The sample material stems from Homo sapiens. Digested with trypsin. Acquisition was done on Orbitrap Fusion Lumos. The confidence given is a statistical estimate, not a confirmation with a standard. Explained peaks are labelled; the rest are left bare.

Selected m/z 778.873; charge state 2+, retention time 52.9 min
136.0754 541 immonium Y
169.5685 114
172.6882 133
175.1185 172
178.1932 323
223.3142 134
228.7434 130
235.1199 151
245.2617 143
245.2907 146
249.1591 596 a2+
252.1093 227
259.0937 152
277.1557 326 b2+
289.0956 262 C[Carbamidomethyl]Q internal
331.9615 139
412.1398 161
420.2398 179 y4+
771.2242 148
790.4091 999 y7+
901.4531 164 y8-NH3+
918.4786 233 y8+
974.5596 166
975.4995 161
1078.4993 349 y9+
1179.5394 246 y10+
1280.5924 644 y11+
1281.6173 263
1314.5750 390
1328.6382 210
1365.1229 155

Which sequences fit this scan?
IYTTC[Carbamidomethyl]QPSWSSVK (99%)

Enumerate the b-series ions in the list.
b2.

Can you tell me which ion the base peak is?
m/z: 790.4091 | Ion: y7+ | Description: the last 7 residues (PSWSSVK), charge 1+

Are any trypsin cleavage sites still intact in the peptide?
None present.